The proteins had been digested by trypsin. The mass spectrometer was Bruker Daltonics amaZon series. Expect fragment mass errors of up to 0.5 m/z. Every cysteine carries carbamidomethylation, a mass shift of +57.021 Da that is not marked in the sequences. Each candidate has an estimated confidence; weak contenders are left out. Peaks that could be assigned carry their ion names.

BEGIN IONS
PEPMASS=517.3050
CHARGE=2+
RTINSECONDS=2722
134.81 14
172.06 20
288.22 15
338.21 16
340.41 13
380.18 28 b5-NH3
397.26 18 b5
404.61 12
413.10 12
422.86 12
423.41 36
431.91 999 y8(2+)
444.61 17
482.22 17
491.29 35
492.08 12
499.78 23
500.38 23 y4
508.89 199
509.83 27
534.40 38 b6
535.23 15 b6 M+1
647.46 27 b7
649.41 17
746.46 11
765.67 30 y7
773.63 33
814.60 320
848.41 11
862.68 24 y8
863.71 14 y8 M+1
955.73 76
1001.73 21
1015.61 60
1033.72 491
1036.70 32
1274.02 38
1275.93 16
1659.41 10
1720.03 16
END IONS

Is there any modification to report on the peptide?
No, none to report.

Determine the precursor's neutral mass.
A neutral mass of 1032.595 Da follows from (m/z − 1.00728) × 2.

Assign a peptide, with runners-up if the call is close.
GNPGAHIVLR - near certain

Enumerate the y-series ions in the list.
y4, y7 and y8.

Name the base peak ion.
m/z 431.91, ion y8(2+), the last 8 residues (PGAHIVLR), charge 2+.

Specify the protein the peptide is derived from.
Phospho-2-dehydro-3-deoxyheptonate aldolase (aroF3, A0A975BA40), residues 224 to 233.